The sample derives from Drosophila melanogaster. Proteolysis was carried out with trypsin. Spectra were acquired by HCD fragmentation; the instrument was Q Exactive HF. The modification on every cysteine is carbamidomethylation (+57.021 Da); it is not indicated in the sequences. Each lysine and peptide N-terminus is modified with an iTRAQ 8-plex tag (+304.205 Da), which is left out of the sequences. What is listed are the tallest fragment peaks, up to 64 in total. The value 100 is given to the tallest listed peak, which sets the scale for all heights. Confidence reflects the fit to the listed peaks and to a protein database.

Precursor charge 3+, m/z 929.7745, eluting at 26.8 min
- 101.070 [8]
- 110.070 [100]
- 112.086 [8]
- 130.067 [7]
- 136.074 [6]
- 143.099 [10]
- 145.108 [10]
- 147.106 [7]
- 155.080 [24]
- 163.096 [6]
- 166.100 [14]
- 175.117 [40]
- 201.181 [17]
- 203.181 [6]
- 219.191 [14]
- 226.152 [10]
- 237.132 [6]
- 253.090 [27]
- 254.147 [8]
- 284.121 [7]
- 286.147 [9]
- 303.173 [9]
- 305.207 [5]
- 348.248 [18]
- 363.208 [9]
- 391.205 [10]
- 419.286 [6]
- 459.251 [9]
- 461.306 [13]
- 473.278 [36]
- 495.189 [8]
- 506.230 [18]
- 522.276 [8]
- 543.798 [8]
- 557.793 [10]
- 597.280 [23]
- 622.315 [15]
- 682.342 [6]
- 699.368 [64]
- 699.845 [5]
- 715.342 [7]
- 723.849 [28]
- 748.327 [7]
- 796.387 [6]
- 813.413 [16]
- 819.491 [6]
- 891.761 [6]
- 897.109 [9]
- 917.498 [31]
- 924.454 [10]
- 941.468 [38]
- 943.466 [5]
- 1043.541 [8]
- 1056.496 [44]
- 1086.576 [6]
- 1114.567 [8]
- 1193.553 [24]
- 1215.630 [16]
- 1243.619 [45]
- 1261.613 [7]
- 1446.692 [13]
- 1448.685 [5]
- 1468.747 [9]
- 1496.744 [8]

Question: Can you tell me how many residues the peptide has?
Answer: It contains 24 residues.

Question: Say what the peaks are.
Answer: {"175.12": "y1 +R", "303.17": "y2 +Q", "473.28": "y4 +GL", "699.37": "y6 +PE", "813.41": "y7 +N", "941.47": "y8 +Q", "1056.50": "y9 +D", "1193.55": "y10 +H", "597.28": "y10^2+", "1446.69": "y13 +PGV", "723.85": "y13^2+", "461.31": "b1 +R", "917.50": "b7", "459.25": "b7^2+", "286.15": "y2-17", "682.34": "y6-17", "796.39": "y7-17", "715.34": "y13-17^2+", "1043.54": "b9-98", "522.28": "b9-98^2+", "1114.57": "b10-98", "557.79": "b10-98^2+", "1243.62": "b11-98", "622.32": "b11-98^2+", "897.11": "parent-98^3+", "155.08": "int PG", "237.13": "int VH", "253.09": "int HD", "254.15": "int PGV", "284.12": "int EPG", "391.21": "int PGVH", "495.19": "int HDQN", "506.23": "int PGVHD", "101.07": "imm(Q)", "110.07": "imm(H)", "112.09": "imm(R-17)", "305.21": "tag ion"}

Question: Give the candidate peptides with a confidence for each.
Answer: RGLGGGDGS[Phospho]AEPGVHDQNPEGLQR (firm, 99%)

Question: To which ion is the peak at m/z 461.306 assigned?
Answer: At m/z 461.306: b1, corresponding to the first residue (R), charge 1+.

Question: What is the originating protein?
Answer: Y-box protein (yps, O46173), residues 242 to 265.

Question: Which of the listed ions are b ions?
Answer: b1 and b7.